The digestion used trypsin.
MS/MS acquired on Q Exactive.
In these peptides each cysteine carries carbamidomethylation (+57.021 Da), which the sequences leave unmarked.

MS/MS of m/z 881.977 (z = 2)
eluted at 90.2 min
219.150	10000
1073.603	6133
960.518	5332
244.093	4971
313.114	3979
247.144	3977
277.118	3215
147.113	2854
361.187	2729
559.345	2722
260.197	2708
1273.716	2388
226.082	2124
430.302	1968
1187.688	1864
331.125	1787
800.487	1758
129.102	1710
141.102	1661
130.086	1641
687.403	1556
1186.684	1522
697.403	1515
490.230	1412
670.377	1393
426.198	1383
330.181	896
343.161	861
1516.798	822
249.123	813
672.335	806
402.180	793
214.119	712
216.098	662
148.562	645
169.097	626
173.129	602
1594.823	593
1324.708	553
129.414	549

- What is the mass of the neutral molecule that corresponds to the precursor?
  Multiplying (m/z − 1.00728) by 2 gives a neutral mass of 1761.939 Da.

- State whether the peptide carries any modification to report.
  No modifications to list.

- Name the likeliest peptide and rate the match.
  {"FVNESILCLQEGILK": "99%"}

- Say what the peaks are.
  147.113 is y1, 260.197 is y2, 430.302 is y4, 559.345 is y5, 687.403 is y6, 800.487 is y7, 960.518 is y8, 1073.603 is y9, 1186.684 is y10, 1273.716 is y11, 1516.798 is y13, 247.144 is b2, 361.187 is b3, 490.230 is b4, 129.102 is y1-H2O, 130.086 is y1-NH3, 670.377 is y6-NH3, 672.335 is b6-H2O, 219.150 is a2, 214.119 is int(VN), 216.098 is int(NE-CO), 226.082 is int(NE-H2O), 244.093 is int(NE), 313.114 is int(NES-H2O), 331.125 is int(NES), 343.161 is int(VNE), 402.180 is int(CLQ), 1187.688 is y10 isotope

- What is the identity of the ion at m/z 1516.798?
  m/z 1516.798 corresponds to y13, i.e. the last 13 residues (NESILCLQEGILK), charge 1+.

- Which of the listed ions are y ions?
  y1, y2, y4, y5, y6, y7, y8, y9, y10, y11 and y13.